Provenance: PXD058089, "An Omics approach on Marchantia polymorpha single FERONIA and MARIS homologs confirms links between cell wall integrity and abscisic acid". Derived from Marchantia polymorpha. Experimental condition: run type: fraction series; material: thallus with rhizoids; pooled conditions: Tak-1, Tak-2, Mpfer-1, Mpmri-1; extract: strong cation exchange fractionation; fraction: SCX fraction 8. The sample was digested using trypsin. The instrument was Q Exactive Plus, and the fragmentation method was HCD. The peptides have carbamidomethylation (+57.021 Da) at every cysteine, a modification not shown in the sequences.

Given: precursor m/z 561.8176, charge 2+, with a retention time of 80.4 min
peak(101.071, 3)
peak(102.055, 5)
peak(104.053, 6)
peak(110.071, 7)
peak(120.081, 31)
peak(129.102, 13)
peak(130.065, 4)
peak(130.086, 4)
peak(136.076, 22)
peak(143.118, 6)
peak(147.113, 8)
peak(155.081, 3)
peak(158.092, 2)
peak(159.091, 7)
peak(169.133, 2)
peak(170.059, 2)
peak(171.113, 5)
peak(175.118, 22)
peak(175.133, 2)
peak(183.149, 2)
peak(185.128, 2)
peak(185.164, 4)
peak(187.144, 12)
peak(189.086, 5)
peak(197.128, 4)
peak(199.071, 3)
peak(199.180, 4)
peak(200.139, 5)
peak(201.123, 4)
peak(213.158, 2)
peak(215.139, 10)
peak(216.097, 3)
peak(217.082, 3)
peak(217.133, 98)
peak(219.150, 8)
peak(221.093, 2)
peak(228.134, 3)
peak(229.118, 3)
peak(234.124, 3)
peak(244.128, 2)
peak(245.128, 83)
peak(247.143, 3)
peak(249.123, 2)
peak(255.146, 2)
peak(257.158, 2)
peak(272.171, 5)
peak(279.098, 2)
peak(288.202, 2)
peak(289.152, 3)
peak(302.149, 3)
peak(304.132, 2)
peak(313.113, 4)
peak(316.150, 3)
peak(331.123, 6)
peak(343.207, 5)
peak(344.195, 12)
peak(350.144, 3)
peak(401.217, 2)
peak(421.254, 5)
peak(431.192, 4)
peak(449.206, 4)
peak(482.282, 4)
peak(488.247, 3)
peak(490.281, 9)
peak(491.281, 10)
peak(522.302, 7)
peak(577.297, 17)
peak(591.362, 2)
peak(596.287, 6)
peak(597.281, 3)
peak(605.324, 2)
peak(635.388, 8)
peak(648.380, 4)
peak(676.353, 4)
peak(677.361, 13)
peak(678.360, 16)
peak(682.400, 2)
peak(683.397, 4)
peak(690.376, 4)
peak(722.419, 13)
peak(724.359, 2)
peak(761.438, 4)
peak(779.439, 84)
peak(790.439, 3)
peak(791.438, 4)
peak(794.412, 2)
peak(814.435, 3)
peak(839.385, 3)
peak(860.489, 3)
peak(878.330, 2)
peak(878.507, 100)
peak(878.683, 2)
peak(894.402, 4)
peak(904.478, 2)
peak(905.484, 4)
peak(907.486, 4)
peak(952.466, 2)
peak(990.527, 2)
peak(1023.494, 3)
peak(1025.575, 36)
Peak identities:
- imm. F, 120.081
- y1-NH3, 158.092
- y1, 175.118
- LT-CO internal, 187.144
- LT-H2O internal, 197.128
- SL internal, 201.123
- LT internal, 215.139
- a2, 217.133
- FV-CO internal, 219.150
- VGS internal, 244.128
- b2, 245.128
- FV internal, 247.143
- TF internal, 249.123
- y2-NH3, 257.158
- b3, 344.195
- b4, 401.217
- y3, 421.254
- b5, 488.247
- y4, 522.302
- y5, 635.388
- y6, 722.419
- y7, 779.439
- y8-H2O, 860.489
- y8, 878.507
- y9, 1025.575
Top hit: PFVGSLTFVR - 0.99
Modifications: none
Chemical formula: C54H83N13O13
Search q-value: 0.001
Source protein: Elongation factor G, chloroplastic (AXG93_4577s1040, A0A176W5Y1)
Position in protein: 413-422
Termini: one end was not made by the enzyme
Residues whose order the peaks leave open: F8-V9